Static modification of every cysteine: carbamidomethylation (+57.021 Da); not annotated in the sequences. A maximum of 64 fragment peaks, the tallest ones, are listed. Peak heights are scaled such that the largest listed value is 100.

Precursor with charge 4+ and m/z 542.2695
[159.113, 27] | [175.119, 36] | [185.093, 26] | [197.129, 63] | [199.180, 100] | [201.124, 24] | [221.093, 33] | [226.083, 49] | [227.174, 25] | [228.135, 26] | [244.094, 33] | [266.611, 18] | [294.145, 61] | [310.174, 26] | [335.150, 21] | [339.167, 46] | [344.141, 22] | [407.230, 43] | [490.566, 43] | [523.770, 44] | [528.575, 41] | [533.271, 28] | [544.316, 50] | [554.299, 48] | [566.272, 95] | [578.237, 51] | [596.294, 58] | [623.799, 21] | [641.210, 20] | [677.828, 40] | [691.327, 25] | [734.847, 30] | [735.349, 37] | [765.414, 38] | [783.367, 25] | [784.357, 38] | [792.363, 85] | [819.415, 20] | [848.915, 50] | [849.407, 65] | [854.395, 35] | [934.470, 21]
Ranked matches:
* ENLILDNYKEDKLNECR - firm, 99%
Molecular formula: C91H148N26O33S
Monoisotopic mass: 2165.0423 Da
Matched intensity: 41%
Observed mass: 2165.049 Da
Ion assignments:
175.119 y1
226.083 b2-H2O
228.135 internal-NL
244.094 b2
335.150 y2
339.167 b3-H2O
528.575 y12 3+
566.272 y13 3+
578.237 y4
596.294 y9 2+
677.828 y10 2+
691.327 y5
734.847 y11 2+
735.349 y11 2+ 13C
792.363 y12 2+
819.415 y6

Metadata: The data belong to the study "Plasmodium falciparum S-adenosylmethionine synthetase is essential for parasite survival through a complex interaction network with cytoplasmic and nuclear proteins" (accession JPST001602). Enzyme: trypsin. MS2 fragmentation method: HCD.